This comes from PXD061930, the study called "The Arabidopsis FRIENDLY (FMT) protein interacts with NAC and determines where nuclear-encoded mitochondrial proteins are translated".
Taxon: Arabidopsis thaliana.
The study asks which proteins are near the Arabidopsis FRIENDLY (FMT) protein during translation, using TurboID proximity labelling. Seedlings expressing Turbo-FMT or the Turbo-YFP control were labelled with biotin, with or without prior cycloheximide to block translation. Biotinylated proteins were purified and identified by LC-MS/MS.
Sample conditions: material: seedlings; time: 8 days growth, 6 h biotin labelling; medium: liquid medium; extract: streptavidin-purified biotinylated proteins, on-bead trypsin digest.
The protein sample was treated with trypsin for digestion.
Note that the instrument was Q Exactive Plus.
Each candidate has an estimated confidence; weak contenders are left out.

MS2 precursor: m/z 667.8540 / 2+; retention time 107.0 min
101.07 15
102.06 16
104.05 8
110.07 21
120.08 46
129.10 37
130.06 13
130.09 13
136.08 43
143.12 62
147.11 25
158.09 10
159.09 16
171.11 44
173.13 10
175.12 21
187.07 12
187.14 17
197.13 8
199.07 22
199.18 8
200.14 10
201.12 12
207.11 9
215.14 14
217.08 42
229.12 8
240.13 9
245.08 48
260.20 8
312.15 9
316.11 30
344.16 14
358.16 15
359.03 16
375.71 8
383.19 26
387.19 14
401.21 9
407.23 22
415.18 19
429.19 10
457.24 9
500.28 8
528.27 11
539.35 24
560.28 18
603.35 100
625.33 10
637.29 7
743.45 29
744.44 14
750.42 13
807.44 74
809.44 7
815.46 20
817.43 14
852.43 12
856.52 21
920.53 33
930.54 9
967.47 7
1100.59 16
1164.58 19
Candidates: {"VAN(+0.98)EIGFPVM(+15.99)IK": "very high, 98%"}
Modified residues: deamidation on N3 and oxidation on M10 | Elemental formula: C61H99N13O18S
Matched peaks:
102.06 → Imm-E
104.05 → Imm-M
120.08 → Imm-F
129.10 → y1-H2O
130.09 → y1-NH3
143.12 → a2
147.11 → y1
171.11 → b2
260.20 → y2
316.11 → int AN(+0.98)E
358.16 → int N(+0.98)EI
375.71 → y6^2
387.19 → a4
407.23 → y3
415.18 → b4
539.35 → y5-CH4SO
603.35 → y5
743.45 → y7-CH4SO
750.42 → y6
807.44 → y7
920.53 → y8